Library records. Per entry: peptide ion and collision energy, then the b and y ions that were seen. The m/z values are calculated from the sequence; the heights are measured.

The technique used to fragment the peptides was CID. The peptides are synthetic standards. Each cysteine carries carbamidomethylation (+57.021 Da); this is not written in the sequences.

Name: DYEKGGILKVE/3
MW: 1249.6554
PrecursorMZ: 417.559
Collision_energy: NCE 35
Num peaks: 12
244.658 6 y4²⁺
279.098 10 b2
301.200 2 y5²⁺
375.224 5 y3
382.185 3 b7²⁺
408.140 2 b3
486.790 100 y9²⁺
488.308 22 y4
552.308 1 b10²⁺
568.322 3 y10²⁺
650.278 4 b6
763.362 2 b7

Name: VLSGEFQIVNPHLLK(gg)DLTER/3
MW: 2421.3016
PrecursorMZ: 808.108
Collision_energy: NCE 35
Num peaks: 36
300.192 4 b3
357.213 2 b4
405.209 2 y3
438.233 1 y6²⁺
486.256 10 b5
494.775 2 y7²⁺
518.293 12 y4
551.317 4 y8²⁺
619.846 37 y9²⁺
633.320 12 y5
661.349 2 b12²⁺
668.373 82 y10²⁺
717.891 6 b13²⁺
725.394 45 y11²⁺
761.383 16 b7
774.928 61 y12²⁺
831.470 35 y13²⁺
874.467 14 b8
875.458 14 y6
895.500 20 y14²⁺
953.015 4 b16²⁺
969.034 52 y15²⁺
973.535 14 b9
988.542 9 y7
1009.557 3 b17²⁺
1033.555 19 y16²⁺
1060.081 2 b18²⁺
1062.066 49 y17²⁺
1087.578 9 b10
1101.626 6 y8
1105.582 100 y18²⁺
1124.602 3 b19²⁺
1162.124 6 y19²⁺
1335.738 5 y10
1449.781 3 y11
1548.849 1 y12

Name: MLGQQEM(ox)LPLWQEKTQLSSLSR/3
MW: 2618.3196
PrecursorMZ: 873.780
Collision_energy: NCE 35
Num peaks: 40
430.212 3 b4
462.267 3 y4
510.296 4 y9²⁺
549.299 8 y5
558.270 5 b5
574.817 3 y10²⁺
638.846 12 y11²⁺
662.383 9 y6
687.313 4 b6
731.886 14 y12²⁺
788.428 6 y13²⁺
790.442 8 y7
834.348 5 b7
836.954 100 y14²⁺
864.926 16 b14²⁺
891.489 12 y8
893.497 27 y15²⁺
915.450 1 b15²⁺
947.432 9 b8
967.014 37 y16²⁺
979.479 4 b16²⁺
1019.584 4 y9
1031.536 55 y17²⁺
1036.021 3 b17²⁺
1044.485 1 b9
1079.537 2 b18²⁺
1095.565 58 y18²⁺
1123.053 2 b19²⁺
1148.627 4 y10
1157.569 5 b10
1159.594 6 y19²⁺
1179.595 10 b20²⁺
1188.105 71 y20²⁺
1223.111 2 b21²⁺
1244.647 3 y21²⁺
1276.686 2 y11
1343.649 4 b11
1471.707 3 b12
1600.750 2 b13
1672.902 1 y14